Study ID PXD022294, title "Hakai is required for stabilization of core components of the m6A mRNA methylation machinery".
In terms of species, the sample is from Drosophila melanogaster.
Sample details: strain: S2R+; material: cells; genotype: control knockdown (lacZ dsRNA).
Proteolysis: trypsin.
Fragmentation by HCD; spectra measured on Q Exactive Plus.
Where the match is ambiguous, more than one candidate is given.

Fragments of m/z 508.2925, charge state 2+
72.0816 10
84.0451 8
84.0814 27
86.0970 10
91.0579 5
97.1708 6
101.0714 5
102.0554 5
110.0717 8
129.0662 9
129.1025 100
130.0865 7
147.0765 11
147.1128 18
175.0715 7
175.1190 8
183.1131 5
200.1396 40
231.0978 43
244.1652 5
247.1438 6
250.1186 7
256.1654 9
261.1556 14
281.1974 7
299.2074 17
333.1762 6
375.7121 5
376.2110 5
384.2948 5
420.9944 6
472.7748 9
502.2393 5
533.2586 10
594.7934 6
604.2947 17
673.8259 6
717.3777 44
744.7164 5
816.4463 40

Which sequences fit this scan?
AKVIAAEGEK (0.99)

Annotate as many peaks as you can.
129.10 (y1-18); 717.38 (y7); 200.14 (b2); 816.45 (y8); 84.08 (immonium K-17); 147.11 (y1); 604.29 (y6); 299.21 (b3); 533.26 (y5); 72.08 (immonium V); 86.10 (immonium L/I); 472.77 (y9(2+)); 256.17 (int IAA); 84.05 (immonium E-18); 281.20 (b3-18); 130.09 (y1-17); 333.18 (y3); 102.06 (immonium E); 183.11 (b2-17)

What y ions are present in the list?
y1, y3, y5, y6, y7, y8 and y9.